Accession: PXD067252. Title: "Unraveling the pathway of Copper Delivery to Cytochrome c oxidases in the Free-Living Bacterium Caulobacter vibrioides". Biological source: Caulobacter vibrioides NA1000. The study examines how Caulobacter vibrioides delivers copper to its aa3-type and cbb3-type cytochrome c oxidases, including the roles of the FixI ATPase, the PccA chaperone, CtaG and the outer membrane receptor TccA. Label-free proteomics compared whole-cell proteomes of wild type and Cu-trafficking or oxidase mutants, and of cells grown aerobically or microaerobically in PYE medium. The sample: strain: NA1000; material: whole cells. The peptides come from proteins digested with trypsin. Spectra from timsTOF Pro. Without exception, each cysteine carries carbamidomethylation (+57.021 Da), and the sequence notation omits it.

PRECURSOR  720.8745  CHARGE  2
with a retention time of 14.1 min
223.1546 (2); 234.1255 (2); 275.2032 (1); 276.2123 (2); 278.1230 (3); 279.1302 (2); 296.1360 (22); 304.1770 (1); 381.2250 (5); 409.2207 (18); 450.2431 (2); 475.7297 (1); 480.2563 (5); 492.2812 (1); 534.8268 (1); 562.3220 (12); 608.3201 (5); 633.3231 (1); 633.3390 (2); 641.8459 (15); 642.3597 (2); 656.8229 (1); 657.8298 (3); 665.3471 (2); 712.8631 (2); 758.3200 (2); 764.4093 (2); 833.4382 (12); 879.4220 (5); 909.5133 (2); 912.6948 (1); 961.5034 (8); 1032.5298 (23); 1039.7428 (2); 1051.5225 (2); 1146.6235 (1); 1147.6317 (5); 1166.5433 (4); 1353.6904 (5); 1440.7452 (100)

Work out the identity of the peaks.
275.20 y2 +KK, 562.32 y5 +ATD, 833.44 y8 +GVD, 961.50 y9 +Q, 1032.53 y10 +A, 641.85 y12 2+ +HI, 1353.69 y13 +A, 296.14 b3 +SAH, 409.22 b4 +I, 480.26 b5 +A, 608.32 b6 +Q, 665.35 b7 +G, 764.41 b8 +V, 879.42 b9 +D, 475.73 b10 2+ +A, 1051.52 b11 +T, 1166.54 b12 +D, 633.32 y12-NH3 2+, 278.12 b3-H2O, 381.23 a4, 1440.75 precursor

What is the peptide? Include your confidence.
1. SAHIAQGVDATDKK [0.99]